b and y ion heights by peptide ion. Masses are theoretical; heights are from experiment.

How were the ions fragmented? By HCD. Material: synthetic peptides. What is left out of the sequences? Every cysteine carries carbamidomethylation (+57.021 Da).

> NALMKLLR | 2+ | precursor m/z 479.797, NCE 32
660.423: 100 y5
773.507: 60 y6
529.382: 51 y4
186.087: 47 b2
299.171: 34 b3
422.775: 30 y7^2
387.257: 29 y6^2
401.287: 27 y3
175.119: 14 y1
288.203: 8 y2
330.715: 8 y5^2
844.544: 6 y7
671.391: 4 b6
265.195: 3 y4^2
430.212: 2 b4
784.475: 1 b7

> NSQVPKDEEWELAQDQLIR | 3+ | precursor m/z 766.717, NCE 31
843.468: 100 y7
772.431: 68 y6
644.373: 54 y5
956.552: 51 y8
330.141: 45 b3
175.119: 40 y1
1027.469: 37 b9
529.346: 35 y4
429.209: 34 b4
288.203: 19 y2
1085.595: 18 y9
401.287: 15 y3
671.799: 12 b11^2
202.082: 12 b2
935.471: 12 y15^2
1342.591: 11 b11
1213.548: 10 b10
1271.674: 8 y10
607.278: 7 b10^2
386.719: 5 y6^2
985.005: 4 y16^2
728.341: 4 b12^2
898.427: 4 b8
422.238: 3 y7^2

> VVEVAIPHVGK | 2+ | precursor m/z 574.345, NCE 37
537.314: 100 y5
199.144: 42 b2
328.187: 25 b3
721.436: 20 y7
949.547: 18 y9
303.203: 17 y3
820.504: 12 y8
440.262: 10 y4
650.398: 9 y6
204.134: 5 y2
147.113: 4 y1
498.292: 3 b5
427.255: 2 b4
1048.615: 1 y10

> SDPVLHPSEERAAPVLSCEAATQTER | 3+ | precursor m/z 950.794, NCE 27
1101.526: 100 y20^2
1170.056: 39 y21^2
649.330: 22 b6
1226.598: 14 y22^2
512.271: 13 b5
399.187: 11 b4
300.119: 5 b3
1053.000: 4 y19^2
1152.495: 4 y10
695.341: 4 b13^2
944.963: 4 y17^2
849.944: 4 b16^2
731.354: 3 y13^2
776.390: 3 y7
793.402: 3 b15^2
1324.658: 3 y24^2
175.119: 2 y1
1461.700: 2 y13
880.441: 2 y16^2
1265.579: 2 y11
905.432: 2 y8
1065.463: 2 y9
1276.132: 2 y23^2
705.353: 2 y6
962.458: 2 b9
1037.997: 2 b19^2
893.460: 2 b17^2
1073.515: 1 b20^2
634.315: 1 y5
1109.034: 1 b21^2
1009.484: 1 y18^2
203.066: 1 b2
1223.587: 1 b23^2
1389.676: 1 b13
304.162: 1 y2
405.209: 1 y3

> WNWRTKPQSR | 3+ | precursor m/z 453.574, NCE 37
487.262: 100 y4
586.818: 83 y9^2
529.796: 32 y8^2
390.210: 25 y3
175.119: 23 y1
244.135: 22 y4^2
716.405: 15 y6
262.151: 15 y2
615.357: 8 y5
436.757: 7 y7^2
301.130: 6 b2
872.453: 4 b6
744.358: 3 b5
643.310: 1 b4
308.182: 1 y5^2

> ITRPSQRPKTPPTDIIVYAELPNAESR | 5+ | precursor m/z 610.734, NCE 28
673.326: 100 y6
337.167: 80 y6^2
634.370: 33 b17^3
601.348: 32 b16^3
951.052: 21 b17^2
576.274: 20 y5
563.653: 19 b15^3
901.518: 18 b16^2
844.976: 14 b15^2
688.725: 11 b18^3
462.231: 11 y4
712.404: 10 b19^3
755.418: 10 b20^3
788.434: 8 b14^2
393.709: 7 y7^2
262.151: 7 y2
1132.624: 5 b20^2
525.958: 5 b14^3
786.410: 5 y7
391.194: 5 y3
1032.584: 3 b18^2
1068.102: 3 b19^2
175.119: 2 y1
915.453: 2 y8
215.139: 2 b2
680.396: 2 b12^2
986.490: 1 y9
458.230: 1 y8^2
420.246: 1 b7^2
487.616: 1 b13^3
1149.553: 1 y10
793.113: 1 b21^3
681.357: 1 y12^2
575.280: 1 y10^2
342.195: 1 b6^2
371.240: 1 b3

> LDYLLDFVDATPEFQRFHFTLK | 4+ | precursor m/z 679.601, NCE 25
868.941: 100 y14^2
725.385: 68 y11^2
918.476: 26 y15^2
811.428: 23 y13^2
880.445: 21 b7
775.909: 20 y12^2
392.182: 18 b3
733.377: 18 b6
505.266: 17 b4
229.118: 17 b2
483.926: 14 y11^3
1049.523: 10 y17^2
618.350: 8 b5
992.010: 7 y16^2
1106.065: 6 y18^2
612.653: 5 y15^3
147.113: 4 y1
829.762: 4 y20^3
1094.540: 4 b9
517.609: 4 y12^3
661.676: 4 y16^3
1165.578: 3 b10
737.713: 3 y18^3
775.407: 3 y19^3
579.630: 3 y14^3
700.018: 3 y17^3
541.288: 3 y13^3

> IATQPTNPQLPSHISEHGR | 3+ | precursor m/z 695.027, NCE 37
1019.502: 100 y9
679.352: 30 y12^2
185.128: 25 b2
585.274: 23 y5
1357.697: 22 y12
175.119: 20 y1
698.358: 17 y6
1132.586: 16 y10
369.199: 16 y3
510.254: 16 y9^2
835.417: 15 y7
835.424: 15 y15^2
286.176: 7 b3
922.449: 6 y8
1064.573: 5 b10
232.140: 5 y2

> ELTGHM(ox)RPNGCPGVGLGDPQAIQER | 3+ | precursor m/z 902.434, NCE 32
841.453: 100 y7
1183.607: 30 y11
1013.501: 24 y9
421.230: 14 y7^2
712.314: 12 b13^2
761.848: 10 b14^2
718.878: 9 y14^2
635.277: 9 b11^2
432.220: 7 y3
956.480: 7 y8
790.359: 7 b15^2
932.925: 7 b18^2
1436.749: 7 y14
175.119: 7 y1
616.341: 7 y5
1126.585: 7 y10
243.134: 7 b2
1052.494: 6 b9
545.304: 5 y4
538.262: 4 b5
1282.675: 4 y12
846.901: 4 b16^2
1269.546: 4 b11
304.162: 3 y2
744.400: 3 y6
1339.696: 3 y13
1181.561: 2 y22^2
1232.084: 2 y23^2
1084.520: 2 y20^2
1579.710: 2 b15

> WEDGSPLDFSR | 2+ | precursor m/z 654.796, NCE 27
993.464: 100 y9
734.383: 94 y6
316.129: 34 b2
878.437: 30 y8
1122.506: 24 y10
409.219: 14 y3
821.415: 12 y7
524.246: 8 y4
175.119: 7 y1
575.210: 7 b5
262.151: 7 y2
431.156: 6 b3
367.695: 6 y6^2
785.346: 3 b7

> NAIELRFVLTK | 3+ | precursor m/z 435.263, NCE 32
503.308: 100 y8^2
147.113: 52 y1
438.787: 43 y7^2
559.850: 43 y9^2
248.160: 43 y2
361.245: 19 y3
595.369: 19 y10^2
186.087: 17 b2
382.245: 10 y6^2
1005.609: 8 y8
876.567: 5 y7
607.381: 5 y5
299.171: 4 b3
460.313: 3 y4
763.482: 2 y6

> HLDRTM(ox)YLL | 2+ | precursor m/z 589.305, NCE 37
385.684: 100 b6^2
251.150: 61 b2
467.216: 42 b7^2
770.361: 30 b6
1040.544: 27 y8
933.425: 24 b7
927.460: 21 y7
245.186: 18 y2
312.167: 18 b5^2
132.102: 14 y1
522.278: 9 b4

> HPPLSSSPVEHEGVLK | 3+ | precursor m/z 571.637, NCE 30
147.113: 100 y1
788.422: 67 y15^2
235.119: 54 b2
706.352: 41 b7
739.896: 41 y14^2
504.280: 36 y9^2
682.388: 33 y6
811.431: 30 y7
727.357: 28 b14^2
783.899: 21 b15^2
677.823: 20 b13^2
910.499: 19 y8
341.698: 16 y6^2
634.828: 16 y12^2
691.370: 12 y13^2
591.312: 11 y11^2
260.197: 11 y2
406.219: 10 y7^2
547.796: 9 y10^2